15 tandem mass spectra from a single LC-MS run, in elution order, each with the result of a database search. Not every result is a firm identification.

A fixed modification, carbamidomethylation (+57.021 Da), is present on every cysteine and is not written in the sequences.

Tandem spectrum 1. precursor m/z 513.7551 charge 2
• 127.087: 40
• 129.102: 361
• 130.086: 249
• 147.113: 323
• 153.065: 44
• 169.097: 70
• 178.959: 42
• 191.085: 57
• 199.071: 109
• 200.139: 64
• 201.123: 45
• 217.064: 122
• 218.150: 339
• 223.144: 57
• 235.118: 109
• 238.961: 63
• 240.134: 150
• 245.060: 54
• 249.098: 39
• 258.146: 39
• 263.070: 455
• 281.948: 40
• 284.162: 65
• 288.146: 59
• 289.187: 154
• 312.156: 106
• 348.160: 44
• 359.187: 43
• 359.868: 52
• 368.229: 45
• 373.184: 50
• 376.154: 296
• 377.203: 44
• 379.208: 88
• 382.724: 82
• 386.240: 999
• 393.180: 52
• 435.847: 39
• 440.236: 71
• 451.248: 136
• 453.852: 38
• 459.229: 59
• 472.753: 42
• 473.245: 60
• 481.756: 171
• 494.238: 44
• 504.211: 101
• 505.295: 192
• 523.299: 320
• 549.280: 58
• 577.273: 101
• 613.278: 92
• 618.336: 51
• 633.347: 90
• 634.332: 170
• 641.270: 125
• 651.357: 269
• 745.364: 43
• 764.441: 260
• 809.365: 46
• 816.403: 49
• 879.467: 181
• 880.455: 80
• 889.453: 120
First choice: M(ox)DLQHPAAK (prob. 99%)
Elemental formula: C43H71N13O14S
Cleavages seen: 8 of 8
Stretches of unproven order: none
Fragment matches: y1 at 147.113, y2 at 218.150, y3 at 289.187, y4 at 386.240, y5 at 523.299, y6 at 651.357, y7 at 764.441, y7++ at 382.724, y8 at 879.467, y8++ at 440.236, b2 at 263.070, b3 at 376.154, b4 at 504.211, b5 at 641.270, b7 at 809.365, y1-H2O at 129.102, y1-NH3 at 130.086, y2-H2O at 200.139, y2-NH3 at 201.123, y4-H2O at 368.229, y6-NH3 at 634.332, b2-CH4SO at 199.071, b2-H2O at 245.060, b3-CH4SO at 312.156, b5-CH4SO at 577.273, b7-CH4SO at 745.364, b8-CH4SO at 816.403, a3 at 348.160, a5 at 613.278, precursor-CH4SO++ at 481.756, internal PA at 169.097, internal HP at 235.118, internal PAA at 240.134, internal LQH at 379.208, internal DLQH at 494.238

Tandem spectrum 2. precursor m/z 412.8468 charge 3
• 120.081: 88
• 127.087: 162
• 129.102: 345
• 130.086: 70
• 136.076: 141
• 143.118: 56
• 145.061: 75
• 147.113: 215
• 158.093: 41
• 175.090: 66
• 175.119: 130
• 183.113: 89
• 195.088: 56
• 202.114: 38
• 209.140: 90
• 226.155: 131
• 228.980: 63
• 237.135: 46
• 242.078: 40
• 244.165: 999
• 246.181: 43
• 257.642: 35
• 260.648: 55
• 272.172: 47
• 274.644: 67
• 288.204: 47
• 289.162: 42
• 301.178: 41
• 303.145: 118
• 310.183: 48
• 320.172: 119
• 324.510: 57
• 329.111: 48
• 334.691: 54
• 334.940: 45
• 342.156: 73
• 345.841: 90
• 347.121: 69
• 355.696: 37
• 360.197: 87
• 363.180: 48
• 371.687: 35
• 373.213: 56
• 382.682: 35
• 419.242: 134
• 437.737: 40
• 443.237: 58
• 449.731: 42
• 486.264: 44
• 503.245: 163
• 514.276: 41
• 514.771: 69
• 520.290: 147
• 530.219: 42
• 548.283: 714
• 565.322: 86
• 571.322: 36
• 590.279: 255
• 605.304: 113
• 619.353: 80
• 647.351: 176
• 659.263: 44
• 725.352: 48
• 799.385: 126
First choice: HGFMGESMANR (prob. 90%)
Elemental formula: C50H77N17O16S2
Cleavages seen: 7 of 10
Stretches of unproven order: H1-G2, M4-G5, S7-M8
Fragment matches: y1 at 175.119, y2 at 289.162, y3 at 360.197, b2 at 195.088, b3 at 342.156, b5 at 530.219, b6 at 659.263, y1-NH3 at 158.093, Imm-F at 120.081

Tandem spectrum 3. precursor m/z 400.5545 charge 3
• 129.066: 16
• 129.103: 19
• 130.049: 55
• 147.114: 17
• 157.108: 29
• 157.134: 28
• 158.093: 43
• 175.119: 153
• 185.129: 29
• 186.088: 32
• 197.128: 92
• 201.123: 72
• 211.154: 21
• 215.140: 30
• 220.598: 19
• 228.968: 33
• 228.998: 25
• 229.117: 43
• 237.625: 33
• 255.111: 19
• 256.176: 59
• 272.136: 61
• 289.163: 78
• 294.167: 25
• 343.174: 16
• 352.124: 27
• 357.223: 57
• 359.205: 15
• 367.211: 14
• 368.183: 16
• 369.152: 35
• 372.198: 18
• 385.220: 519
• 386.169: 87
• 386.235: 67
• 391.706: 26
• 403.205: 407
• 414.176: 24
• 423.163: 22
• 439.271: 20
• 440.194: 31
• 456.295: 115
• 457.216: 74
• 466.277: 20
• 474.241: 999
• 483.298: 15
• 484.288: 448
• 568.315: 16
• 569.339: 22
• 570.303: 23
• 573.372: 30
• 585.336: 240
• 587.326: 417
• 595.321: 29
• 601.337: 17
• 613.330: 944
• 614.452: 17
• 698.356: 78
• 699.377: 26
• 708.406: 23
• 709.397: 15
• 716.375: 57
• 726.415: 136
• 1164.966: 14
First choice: RVEVEIANNR (prob. 99%)
Elemental formula: C49H86N18O17
Cleavages seen: 8 of 9
Stretches of unproven order: R1-V2
Fragment matches: y1 at 175.119, y2 at 289.163, y3 at 403.205, y4 at 474.241, y4++ at 237.625, y5 at 587.326, y5++ at 294.167, y6 at 716.375, b2 at 256.176, b3 at 385.220, b4 at 484.288, b5 at 613.330, b6 at 726.415, y1-H2O at 157.108, y1-NH3 at 158.093, y2-NH3 at 272.136, y4-NH3 at 457.216, y5-NH3 at 570.303, y6-H2O at 698.356, b3-H2O at 367.211, b4-H2O at 466.277, b5-H2O at 595.321, b6-H2O at 708.406, a3 at 357.223, a4 at 456.295, a5 at 585.336, internal IA-CO at 157.134, internal IA at 185.129, internal AN at 186.088, internal VE-CO at 201.123, internal VE at 229.117

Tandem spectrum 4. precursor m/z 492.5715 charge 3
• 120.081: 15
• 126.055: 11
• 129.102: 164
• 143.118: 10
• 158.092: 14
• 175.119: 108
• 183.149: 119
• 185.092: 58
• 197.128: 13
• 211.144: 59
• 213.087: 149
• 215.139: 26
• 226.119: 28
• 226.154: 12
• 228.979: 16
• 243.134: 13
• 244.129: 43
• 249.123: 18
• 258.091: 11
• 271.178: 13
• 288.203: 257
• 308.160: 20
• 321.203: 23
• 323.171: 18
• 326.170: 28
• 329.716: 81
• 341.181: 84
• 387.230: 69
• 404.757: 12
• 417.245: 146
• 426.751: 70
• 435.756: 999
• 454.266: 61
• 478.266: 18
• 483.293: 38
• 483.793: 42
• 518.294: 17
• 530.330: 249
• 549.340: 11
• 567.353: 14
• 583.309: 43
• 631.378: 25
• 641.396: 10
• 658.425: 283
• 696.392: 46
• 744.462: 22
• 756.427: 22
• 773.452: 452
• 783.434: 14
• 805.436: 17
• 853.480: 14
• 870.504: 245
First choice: EFIPCVDHPAYK (prob. 60%) or something unlisted (prob. 40%)
Fragment matches: y4 at 478.266, y5++ at 308.160, y1-H2O at 129.102, a2 at 249.123, Imm-F at 120.081

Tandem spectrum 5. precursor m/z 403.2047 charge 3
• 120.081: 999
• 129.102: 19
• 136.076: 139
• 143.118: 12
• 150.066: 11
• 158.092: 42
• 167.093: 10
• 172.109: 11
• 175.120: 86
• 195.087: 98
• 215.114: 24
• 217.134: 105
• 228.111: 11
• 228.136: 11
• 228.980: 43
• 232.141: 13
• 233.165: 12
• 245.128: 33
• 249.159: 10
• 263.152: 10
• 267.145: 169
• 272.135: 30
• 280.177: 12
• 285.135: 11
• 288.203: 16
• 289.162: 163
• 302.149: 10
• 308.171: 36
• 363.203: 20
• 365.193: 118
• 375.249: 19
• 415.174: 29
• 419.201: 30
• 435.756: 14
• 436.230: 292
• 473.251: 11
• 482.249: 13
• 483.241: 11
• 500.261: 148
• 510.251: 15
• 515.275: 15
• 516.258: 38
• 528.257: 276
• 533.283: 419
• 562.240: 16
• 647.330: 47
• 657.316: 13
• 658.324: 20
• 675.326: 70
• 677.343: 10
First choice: HGIGYFPFGGR (prob. 99%)
Elemental formula: C58H78N16O13
Cleavages seen: 9 of 10
Stretches of unproven order: H1-G2
Fragment matches: y1 at 175.120, y2 at 232.141, y3 at 289.162, y4 at 436.230, y5 at 533.283, y5++ at 267.145, b2 at 195.087, b3 at 308.171, b4 at 365.193, b5 at 528.257, b6 at 675.326, y1-NH3 at 158.092, y2-NH3 at 215.114, y3-NH3 at 272.135, y4-NH3 at 419.201, y5-NH3 at 516.258, b5-H2O at 510.251, b6-H2O at 657.316, a2 at 167.093, a3 at 280.177, a5 at 500.261, a6 at 647.330, internal FP-CO at 217.134, internal GIG at 228.136, internal FP at 245.128, internal PFG at 302.149, Imm-F at 120.081, Imm-Y at 136.076

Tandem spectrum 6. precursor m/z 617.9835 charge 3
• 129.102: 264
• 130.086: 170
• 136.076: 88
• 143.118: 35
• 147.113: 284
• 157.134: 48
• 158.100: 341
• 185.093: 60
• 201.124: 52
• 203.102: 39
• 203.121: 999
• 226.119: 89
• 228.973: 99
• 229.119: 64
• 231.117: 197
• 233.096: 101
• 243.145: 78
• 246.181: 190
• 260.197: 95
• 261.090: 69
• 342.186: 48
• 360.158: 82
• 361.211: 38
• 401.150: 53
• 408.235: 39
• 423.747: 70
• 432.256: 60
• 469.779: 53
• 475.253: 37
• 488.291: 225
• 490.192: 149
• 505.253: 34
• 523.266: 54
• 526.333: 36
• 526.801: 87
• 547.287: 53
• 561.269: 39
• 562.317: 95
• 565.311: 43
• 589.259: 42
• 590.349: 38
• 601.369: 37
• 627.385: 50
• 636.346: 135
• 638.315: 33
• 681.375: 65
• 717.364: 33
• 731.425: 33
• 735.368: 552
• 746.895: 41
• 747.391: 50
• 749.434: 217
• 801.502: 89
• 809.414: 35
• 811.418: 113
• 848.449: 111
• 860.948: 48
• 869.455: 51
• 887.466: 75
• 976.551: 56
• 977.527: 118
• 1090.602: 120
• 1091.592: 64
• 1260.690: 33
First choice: MVEMTGINKLPYNDVK (prob. 99%)
Elemental formula: C81H134N20O25S2
Cleavages seen: 14 of 15
Stretches of unproven order: G6-I7
Fragment matches: y1 at 147.113, y2 at 246.181, y3 at 361.211, y4 at 475.253, y5 at 638.315, y6 at 735.368, y7 at 848.449, y8 at 976.551, y9 at 1090.602, y11 at 1260.690, y12++ at 681.375, y13++ at 746.895, y14++ at 811.418, y15++ at 860.948, b2 at 231.117, b3 at 360.158, y1-H2O at 129.102, y1-NH3 at 130.086, y6-H2O at 717.364, a2 at 203.121, internal VE-CO at 201.124, internal VE at 229.119, internal MT at 233.096, internal NK at 243.145, internal EM at 261.090, internal PYND at 490.192, internal PYNDV at 589.259, Imm-Y at 136.076, y13++ 13C at 747.391

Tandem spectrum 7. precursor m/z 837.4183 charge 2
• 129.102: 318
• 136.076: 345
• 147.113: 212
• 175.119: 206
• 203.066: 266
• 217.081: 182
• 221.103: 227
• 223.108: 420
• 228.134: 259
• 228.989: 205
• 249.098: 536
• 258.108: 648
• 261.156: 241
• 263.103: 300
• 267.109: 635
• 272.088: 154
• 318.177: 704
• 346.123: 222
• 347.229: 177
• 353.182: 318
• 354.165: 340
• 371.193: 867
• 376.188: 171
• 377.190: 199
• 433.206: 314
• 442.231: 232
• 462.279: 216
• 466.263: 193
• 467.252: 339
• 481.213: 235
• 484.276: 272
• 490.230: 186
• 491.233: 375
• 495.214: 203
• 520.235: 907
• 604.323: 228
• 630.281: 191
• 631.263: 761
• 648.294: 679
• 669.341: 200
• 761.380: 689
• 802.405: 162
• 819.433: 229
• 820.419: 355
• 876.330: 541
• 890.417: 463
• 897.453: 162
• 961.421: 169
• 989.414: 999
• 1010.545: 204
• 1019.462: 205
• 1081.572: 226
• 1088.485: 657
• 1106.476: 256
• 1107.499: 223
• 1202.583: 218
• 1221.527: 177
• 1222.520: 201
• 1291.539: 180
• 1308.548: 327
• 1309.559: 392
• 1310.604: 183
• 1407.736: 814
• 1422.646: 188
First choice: EHPTQALIDMYTVR (prob. 90%)
Elemental formula: C73H116N20O23S
Cleavages seen: 6 of 13
Stretches of unproven order: E1-H2, P3-Q5, I8-D9, M10-V13
Fragment matches: y1 at 175.119, y5 at 669.341, y7 at 897.453, y8 at 1010.545, y9 at 1081.572, y12 at 1407.736, b2 at 267.109, b2-H2O at 249.098, Imm-Y at 136.076

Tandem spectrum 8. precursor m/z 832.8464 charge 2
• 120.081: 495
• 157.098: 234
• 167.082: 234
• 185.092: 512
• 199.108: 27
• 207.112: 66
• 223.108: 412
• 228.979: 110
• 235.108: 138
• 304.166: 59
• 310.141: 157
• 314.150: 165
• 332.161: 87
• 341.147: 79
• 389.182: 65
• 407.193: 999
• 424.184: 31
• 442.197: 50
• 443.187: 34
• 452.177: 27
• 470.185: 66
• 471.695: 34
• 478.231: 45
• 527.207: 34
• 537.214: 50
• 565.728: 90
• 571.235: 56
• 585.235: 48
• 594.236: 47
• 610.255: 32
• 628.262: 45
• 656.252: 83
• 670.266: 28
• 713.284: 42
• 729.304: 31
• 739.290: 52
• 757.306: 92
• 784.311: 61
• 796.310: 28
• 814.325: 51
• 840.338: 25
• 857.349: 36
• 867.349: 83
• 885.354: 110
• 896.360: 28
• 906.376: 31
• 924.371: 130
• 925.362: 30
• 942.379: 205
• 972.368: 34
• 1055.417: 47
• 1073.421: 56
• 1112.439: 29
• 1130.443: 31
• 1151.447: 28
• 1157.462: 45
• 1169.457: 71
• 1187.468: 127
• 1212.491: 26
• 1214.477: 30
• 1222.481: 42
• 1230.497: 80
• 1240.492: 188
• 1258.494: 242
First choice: TPGGEEGEGAGMGGAPSFG (prob. 99%)
Elemental formula: C68H101N19O28S
Cleavages seen: 14 of 18
Stretches of unproven order: T1-P2, G3-E5, F18-G19
Fragment matches: y2 at 223.108, y3 at 310.141, y4 at 407.193, y5 at 478.231, b2 at 199.108, b5 at 442.197, b6 at 571.235, b7 at 628.262, b8 at 757.306, b9 at 814.325, b10 at 885.354, b11 at 942.379, b12 at 1073.421, b13 at 1130.443, b14 at 1187.468, b15 at 1258.494, y4-H2O at 389.182, b5-H2O at 424.184, b7-H2O at 610.255, b8-H2O at 739.290, b9-H2O at 796.310, b10-H2O at 867.349, b11-H2O at 924.371, b12-H2O at 1055.417, b13-H2O at 1112.439, b14-H2O at 1169.457, b15-H2O at 1240.492, a8 at 729.304, internal PS-CO at 157.098, internal PS-H2O at 167.082, internal PS at 185.092, internal SF-CO at 207.112, internal SF at 235.108, internal PSF-H2O at 314.150, internal PSF at 332.161, internal PGGE at 341.147, internal PGGEE at 470.185, internal PGGEEG at 527.207, Imm-F at 120.081

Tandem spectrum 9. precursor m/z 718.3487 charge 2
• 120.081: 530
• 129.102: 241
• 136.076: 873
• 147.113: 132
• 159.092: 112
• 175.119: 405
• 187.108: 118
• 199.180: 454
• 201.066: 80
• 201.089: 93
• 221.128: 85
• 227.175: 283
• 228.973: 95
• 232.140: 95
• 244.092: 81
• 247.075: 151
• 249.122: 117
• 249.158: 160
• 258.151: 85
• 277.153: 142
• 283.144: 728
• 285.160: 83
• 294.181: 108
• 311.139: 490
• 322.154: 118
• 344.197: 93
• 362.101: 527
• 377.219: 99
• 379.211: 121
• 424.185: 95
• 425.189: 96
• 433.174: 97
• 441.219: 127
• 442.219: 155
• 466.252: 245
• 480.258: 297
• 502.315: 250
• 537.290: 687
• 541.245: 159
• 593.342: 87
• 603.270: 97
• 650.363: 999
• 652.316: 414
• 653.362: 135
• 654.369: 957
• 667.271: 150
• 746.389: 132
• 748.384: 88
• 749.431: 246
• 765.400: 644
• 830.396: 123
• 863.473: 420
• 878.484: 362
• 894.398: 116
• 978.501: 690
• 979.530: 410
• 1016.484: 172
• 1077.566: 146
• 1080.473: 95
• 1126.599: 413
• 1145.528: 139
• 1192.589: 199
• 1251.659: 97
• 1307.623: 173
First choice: ILEWNLTEDM(ox)R (prob. 90%)
Elemental formula: C62H98N16O21S
Cleavages seen: 6 of 10
Stretches of unproven order: N5-L6, T7-D9
Fragment matches: y1 at 175.119, y2 at 322.154, y5 at 667.271, y7 at 894.398, y8 at 1080.473, b2 at 227.175, y5-CH4SO at 603.270, y7-CH4SO at 830.396, y8-CH4SO at 1016.484, y9-CH4SO at 1145.528, a2 at 199.180, Imm-W at 159.092
Further peaks fit a co-eluting peptide: YFFTIIDAPGHR (2+, m/z 718.87): b2 at 311.139, y4 at 466.252, y5 at 537.290, y6 at 652.316, y7 at 765.400, y8 at 878.484, y9 at 979.530, y10 at 1126.599

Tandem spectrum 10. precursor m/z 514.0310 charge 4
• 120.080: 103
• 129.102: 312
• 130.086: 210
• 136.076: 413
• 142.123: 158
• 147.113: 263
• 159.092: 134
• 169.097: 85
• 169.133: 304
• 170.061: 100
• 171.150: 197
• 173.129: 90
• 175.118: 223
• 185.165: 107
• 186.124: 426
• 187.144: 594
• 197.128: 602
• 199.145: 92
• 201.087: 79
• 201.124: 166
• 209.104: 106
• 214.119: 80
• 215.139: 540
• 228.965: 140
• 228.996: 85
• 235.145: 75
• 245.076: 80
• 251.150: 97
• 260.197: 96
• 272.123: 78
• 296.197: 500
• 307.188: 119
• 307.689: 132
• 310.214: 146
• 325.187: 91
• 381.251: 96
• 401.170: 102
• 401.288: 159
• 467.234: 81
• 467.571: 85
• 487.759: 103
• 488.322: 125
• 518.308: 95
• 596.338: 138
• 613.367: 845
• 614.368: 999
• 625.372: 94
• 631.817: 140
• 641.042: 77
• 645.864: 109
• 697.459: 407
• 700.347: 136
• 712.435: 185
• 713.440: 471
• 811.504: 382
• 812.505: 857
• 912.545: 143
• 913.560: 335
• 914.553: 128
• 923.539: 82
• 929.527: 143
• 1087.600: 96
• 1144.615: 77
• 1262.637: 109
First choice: NVITLLHGAGGTYMHSLIR (prob. 90%)
Elemental formula: C91H149N27O25S
Cleavages seen: 7 of 18
Stretches of unproven order: N1-V2, I3-L6, G8-M14
Fragment matches: y1 at 175.118, y3 at 401.288, y4 at 488.322, y5 at 625.372, y12 at 1262.637, y12++ at 631.817, y13++ at 700.347, y13+++ at 467.234, b2 at 214.119, a2 at 186.124, Imm-Y at 136.076, y13+++ 13C at 467.571
Further peaks fit a co-eluting peptide: ITVVPDIIR (2+, m/z 513.32): b2 at 215.139, y5 at 613.367, y6 at 712.435, y7 at 811.504, y8 at 912.545

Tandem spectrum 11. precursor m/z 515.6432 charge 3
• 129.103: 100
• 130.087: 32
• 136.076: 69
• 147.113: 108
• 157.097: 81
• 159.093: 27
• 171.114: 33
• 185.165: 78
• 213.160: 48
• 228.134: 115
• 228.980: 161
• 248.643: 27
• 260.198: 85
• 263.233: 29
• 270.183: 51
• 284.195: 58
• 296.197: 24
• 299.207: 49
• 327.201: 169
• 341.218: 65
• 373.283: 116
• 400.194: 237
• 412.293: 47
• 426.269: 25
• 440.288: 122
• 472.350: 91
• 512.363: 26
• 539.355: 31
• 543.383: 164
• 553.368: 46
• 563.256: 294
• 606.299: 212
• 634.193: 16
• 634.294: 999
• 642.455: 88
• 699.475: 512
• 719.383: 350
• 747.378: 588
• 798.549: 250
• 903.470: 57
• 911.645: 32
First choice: RAGDYAIVGVAVLLK (prob. 99%)
Elemental formula: C71H121N19O19
Cleavages seen: 11 of 14
Stretches of unproven order: R1-D4
Fragment matches: y1 at 147.113, y2 at 260.198, y3 at 373.283, y4 at 472.350, y5 at 543.383, y6 at 642.455, y7 at 699.475, y8 at 798.549, y9 at 911.645, b4 at 400.194, b5 at 563.256, b6 at 634.294, b7 at 747.378, b9 at 903.470, y1-H2O at 129.103, y1-NH3 at 130.087, a6 at 606.299, a7 at 719.383, internal VG at 157.097, internal VA at 171.114, internal IV-CO at 185.165, internal IV at 213.160, internal GVA at 228.134, internal IVG at 270.183, internal AIV at 284.195, internal VGVA at 327.201, internal AIVG at 341.218, Imm-Y at 136.076

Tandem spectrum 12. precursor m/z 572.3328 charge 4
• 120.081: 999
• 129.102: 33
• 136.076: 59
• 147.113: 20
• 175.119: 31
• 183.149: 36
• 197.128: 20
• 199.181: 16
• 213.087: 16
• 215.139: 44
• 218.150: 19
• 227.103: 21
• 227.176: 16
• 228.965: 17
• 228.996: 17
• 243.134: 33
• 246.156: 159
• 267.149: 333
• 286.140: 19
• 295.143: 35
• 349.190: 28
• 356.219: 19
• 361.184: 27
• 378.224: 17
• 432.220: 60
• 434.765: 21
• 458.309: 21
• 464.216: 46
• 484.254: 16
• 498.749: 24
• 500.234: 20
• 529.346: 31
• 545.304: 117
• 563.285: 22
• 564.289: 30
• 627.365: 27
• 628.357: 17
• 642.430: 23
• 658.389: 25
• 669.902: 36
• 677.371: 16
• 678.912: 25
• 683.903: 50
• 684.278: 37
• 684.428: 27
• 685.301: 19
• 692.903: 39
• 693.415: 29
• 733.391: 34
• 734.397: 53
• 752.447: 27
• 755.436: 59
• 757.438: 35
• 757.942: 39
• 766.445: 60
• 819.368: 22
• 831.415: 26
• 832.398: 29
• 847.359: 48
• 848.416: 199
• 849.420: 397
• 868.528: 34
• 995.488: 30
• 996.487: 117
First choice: ELILVAQHRPNLFPILADAR (prob. 99%)
Elemental formula: C105H172N30O27
Cleavages seen: 10 of 19
Stretches of unproven order: E1-L2, L4-L12
Fragment matches: y1 at 175.119, y2 at 246.156, y3 at 361.184, y4 at 432.220, y5 at 545.304, y6 at 658.389, y7 at 755.436, y7++ at 378.224, b2 at 243.134, b3 at 356.219, b12++ at 692.903, b13++ at 766.445, b11-H2O++ at 627.365, b12-H2O++ at 683.903, b13-H2O++ at 757.438, a2 at 215.139, internal LI-CO at 199.181, internal LI at 227.176, Imm-F at 120.081, b13-H2O++ 13C at 757.942

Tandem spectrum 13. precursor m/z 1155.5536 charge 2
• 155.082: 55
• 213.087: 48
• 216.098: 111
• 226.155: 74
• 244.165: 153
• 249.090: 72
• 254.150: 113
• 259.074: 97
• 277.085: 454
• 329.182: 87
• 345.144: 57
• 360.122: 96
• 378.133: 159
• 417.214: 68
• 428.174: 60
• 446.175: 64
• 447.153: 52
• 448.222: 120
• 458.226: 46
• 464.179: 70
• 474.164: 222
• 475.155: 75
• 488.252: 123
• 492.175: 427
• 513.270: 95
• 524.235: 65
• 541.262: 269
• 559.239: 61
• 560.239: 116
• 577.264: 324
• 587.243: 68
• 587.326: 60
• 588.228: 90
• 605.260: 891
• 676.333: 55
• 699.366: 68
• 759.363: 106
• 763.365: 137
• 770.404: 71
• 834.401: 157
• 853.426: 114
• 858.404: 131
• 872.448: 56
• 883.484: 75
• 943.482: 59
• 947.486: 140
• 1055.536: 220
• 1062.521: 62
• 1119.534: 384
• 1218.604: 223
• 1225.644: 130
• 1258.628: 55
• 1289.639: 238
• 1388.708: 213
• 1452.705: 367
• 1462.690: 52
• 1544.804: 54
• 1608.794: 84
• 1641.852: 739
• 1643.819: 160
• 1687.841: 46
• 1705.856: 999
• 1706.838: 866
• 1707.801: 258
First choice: M(ox)ETNLPGVYAVGDIASVEGM(ox)PK (prob. 99%)
Elemental formula: C99H160N24O35S2
Cleavages seen: 17 of 21
Stretches of unproven order: M1-E2, G7-V8, G19-M20, P21-K22
Fragment matches: y2 at 244.165, y4 at 448.222, y5 at 577.264, y6 at 676.333, y7 at 763.365, y8 at 834.401, y9 at 947.486, y10 at 1062.521, y11 at 1119.534, y12 at 1218.604, y13 at 1289.639, y14 at 1452.705, y16 at 1608.794, y17 at 1705.856, y17++ at 853.426, b2 at 277.085, b3 at 378.133, b4 at 492.175, b5 at 605.260, b8 at 858.404, y2-H2O at 226.155, y5-CH4SO at 513.270, y5-NH3 at 560.239, y7-CH4SO at 699.366, y8-CH4SO at 770.404, y9-CH4SO at 883.484, y11-CH4SO at 1055.536, y13-CH4SO at 1225.644, y14-CH4SO at 1388.708, y16-CH4SO at 1544.804, y17-CH4SO at 1641.852, y17-H2O at 1687.841, b2-CH4SO at 213.087, b2-H2O at 259.074, b3-H2O at 360.122, b4-CH4SO at 428.174, b4-H2O at 474.164, b5-CH4SO at 541.262, b5-NH3 at 588.228, a2 at 249.090, a4 at 464.179, internal PG at 155.082, internal TN at 216.098, internal PGV at 254.150, internal TNL at 329.182, internal PGVY at 417.214, internal ETNL at 458.226, internal PGVYA at 488.252

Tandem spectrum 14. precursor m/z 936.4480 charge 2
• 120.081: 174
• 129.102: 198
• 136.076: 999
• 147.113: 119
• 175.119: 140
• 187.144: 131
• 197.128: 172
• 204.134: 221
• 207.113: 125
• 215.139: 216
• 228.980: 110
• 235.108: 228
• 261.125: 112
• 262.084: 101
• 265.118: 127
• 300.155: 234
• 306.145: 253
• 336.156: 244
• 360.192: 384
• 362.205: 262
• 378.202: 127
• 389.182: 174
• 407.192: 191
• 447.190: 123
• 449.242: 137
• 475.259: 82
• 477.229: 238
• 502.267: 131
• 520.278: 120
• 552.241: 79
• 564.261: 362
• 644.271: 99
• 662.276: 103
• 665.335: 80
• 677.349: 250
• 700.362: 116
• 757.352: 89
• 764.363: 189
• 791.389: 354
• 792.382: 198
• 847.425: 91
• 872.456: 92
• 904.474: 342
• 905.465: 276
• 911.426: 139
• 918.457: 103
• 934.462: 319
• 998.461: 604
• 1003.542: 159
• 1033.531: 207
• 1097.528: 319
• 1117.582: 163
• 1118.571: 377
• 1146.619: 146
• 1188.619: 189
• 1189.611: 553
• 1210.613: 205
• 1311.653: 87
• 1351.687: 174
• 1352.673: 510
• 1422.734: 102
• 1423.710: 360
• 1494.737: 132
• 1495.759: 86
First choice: ADLM(ox)NTLVSFGM(ox)DQIGK (prob. 99%)
Elemental formula: C79H130N20O28S2
Cleavages seen: 10 of 16
Stretches of unproven order: A1-L3, G11-I15
Fragment matches: y1 at 147.113, y2 at 204.134, y7 at 764.363, y8 at 911.426, y9 at 998.461, y10 at 1097.528, y11 at 1210.613, y12 at 1311.653, b3 at 300.155, b4 at 447.190, b6 at 662.276, y1-H2O at 129.102, y7-CH4SO at 700.362, y8-CH4SO at 847.425, y9-CH4SO at 934.462, y10-CH4SO at 1033.531, y11-CH4SO at 1146.619, b6-H2O at 644.271, b7-H2O at 757.352, Imm-F at 120.081

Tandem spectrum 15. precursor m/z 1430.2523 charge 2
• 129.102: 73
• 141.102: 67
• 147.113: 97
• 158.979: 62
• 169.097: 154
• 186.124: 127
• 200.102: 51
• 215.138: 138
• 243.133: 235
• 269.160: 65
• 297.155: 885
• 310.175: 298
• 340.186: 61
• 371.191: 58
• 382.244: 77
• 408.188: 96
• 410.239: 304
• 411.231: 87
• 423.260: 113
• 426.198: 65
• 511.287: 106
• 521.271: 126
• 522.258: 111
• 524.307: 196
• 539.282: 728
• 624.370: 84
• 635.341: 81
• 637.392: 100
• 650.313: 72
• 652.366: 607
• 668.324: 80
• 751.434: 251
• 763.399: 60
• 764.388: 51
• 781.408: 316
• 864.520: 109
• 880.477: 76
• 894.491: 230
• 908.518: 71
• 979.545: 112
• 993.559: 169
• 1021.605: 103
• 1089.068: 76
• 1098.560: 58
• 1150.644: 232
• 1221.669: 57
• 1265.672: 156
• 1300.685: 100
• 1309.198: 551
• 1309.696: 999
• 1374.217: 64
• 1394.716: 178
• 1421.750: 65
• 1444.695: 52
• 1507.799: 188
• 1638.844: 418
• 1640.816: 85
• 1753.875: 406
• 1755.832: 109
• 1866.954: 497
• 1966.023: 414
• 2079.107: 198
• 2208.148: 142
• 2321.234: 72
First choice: IEPAQLEIVLDMLEDELRDITIYK (prob. 99%)
Elemental formula: C128H211N29O42S
Cleavages seen: 20 of 23
Stretches of unproven order: I1-E2, A4-Q5, R18-D19
Fragment matches: y1 at 147.113, y2 at 310.175, y3 at 423.260, y4 at 524.307, y5 at 637.392, y7 at 908.518, y8 at 1021.605, y9 at 1150.644, y10 at 1265.672, y11 at 1394.716, y12 at 1507.799, y13 at 1638.844, y14 at 1753.875, y15 at 1866.954, y16 at 1966.023, y17 at 2079.107, y18 at 2208.148, y19 at 2321.234, y22++ at 1309.198, b2 at 243.133, b3 at 340.186, b5 at 539.282, b6 at 652.366, b7 at 781.408, b8 at 894.491, b9 at 993.559, b11 at 1221.669, y1-H2O at 129.102, y22-NH3++ at 1300.685, b5-H2O at 521.271, b5-NH3 at 522.258, b6-NH3 at 635.341, b7-H2O at 763.399, b7-NH3 at 764.388, a2 at 215.138, a5 at 511.287, a6 at 624.370, precursor-NH3++ at 1421.750, internal PA-CO at 141.102, internal PA at 169.097, internal AQ at 200.102, internal PAQ at 297.155, internal QLE at 371.191, internal PAQL at 410.239, internal EPAQ at 426.198, y22++ 13C at 1309.696

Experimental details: Sample details: organism: Metallosphaera javensis; material: whole cells; treatment: none (host monoculture). Digestion was done with trypsin. The measurements used Orbitrap Exploris 480 as the mass spectrometer and HCD for fragmentation.